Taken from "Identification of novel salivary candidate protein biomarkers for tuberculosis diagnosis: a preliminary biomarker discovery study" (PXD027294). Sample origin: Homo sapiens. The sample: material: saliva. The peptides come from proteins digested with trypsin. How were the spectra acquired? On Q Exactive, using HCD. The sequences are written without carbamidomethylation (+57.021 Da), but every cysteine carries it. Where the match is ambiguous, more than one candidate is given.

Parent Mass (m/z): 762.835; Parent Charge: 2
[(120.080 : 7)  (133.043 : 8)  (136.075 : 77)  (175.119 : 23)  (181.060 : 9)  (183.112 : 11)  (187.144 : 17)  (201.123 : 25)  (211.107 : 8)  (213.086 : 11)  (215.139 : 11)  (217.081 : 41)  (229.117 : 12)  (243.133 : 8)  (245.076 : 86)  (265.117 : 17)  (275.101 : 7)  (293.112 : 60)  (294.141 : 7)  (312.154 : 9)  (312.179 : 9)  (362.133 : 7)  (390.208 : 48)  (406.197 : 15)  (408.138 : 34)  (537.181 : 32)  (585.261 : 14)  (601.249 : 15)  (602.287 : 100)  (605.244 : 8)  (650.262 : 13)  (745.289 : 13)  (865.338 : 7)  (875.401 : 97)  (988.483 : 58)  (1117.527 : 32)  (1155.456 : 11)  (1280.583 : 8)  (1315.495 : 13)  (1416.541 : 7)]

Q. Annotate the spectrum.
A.
* 175.12 = y1
* 390.21 = y3
* 602.29 = y5
* 875.40 = y7
* 988.48 = y8
* 1117.53 = y9
* 1280.58 = y10
* 245.08 = b2
* 408.14 = b3
* 537.18 = b4
* 650.26 = b5
* 585.26 = y5-NH3
* 745.29 = y6-NH3
* 217.08 = a2
* 213.09 = internal PD
* 215.14 = internal EL-CO
* 243.13 = internal EL
* 265.12 = internal EY-CO
* 275.10 = internal EY-H2O
* 293.11 = internal EY
* 406.20 = internal YEL
* 133.04 = imm C(cam)
* 136.08 = imm Y

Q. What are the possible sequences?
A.
- DEYELLCPDNTR (99%)